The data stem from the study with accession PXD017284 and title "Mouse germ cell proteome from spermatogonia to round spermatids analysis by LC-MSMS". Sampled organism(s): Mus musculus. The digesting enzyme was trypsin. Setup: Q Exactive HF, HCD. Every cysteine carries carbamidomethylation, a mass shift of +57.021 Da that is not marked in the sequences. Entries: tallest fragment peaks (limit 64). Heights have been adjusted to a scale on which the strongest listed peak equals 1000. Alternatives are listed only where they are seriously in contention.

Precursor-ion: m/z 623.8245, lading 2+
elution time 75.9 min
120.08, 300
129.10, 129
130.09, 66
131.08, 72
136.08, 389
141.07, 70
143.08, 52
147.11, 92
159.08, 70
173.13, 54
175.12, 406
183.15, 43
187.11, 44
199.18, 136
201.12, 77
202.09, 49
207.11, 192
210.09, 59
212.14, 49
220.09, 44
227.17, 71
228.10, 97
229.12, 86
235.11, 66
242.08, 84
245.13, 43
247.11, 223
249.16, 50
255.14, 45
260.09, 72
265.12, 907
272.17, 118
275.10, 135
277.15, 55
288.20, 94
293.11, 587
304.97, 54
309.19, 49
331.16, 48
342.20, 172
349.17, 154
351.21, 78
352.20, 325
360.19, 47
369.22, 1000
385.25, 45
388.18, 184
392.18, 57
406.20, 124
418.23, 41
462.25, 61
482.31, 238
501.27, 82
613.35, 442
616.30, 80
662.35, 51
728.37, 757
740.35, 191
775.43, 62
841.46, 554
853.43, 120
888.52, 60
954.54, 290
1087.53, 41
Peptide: EYLLDMIPPR [confident, 99%]
Modifications: none
Chemical formula: C57H91N13O16S
Precursor error: -6.7 ppm
Bonds covered: 8 of 9
Measured neutral mass: 1245.634 Da
Residues the ladder does not order: E1-Y2
Peak labels:
* 136.08 = Imm-Y
* 175.12 = y1
* 199.18 = int LL-CO
* 201.12 = int LD-CO
* 227.17 = int LL
* 229.12 = int LD
* 245.13 = int MI
* 249.16 = int YL-CO
* 255.14 = y2-NH3
* 265.12 = a2
* 272.17 = y2
* 275.10 = b2-H2O
* 277.15 = int YL
* 293.11 = b2
* 342.20 = int LLD
* 351.21 = y3-H2O
* 352.20 = y3-NH3
* 369.22 = y3
* 388.18 = b3-H2O
* 406.20 = b3
* 482.31 = y4
* 501.27 = b4-H2O
* 613.35 = y5
* 616.30 = b5-H2O
* 728.37 = y6
* 841.46 = y7
* 954.54 = y8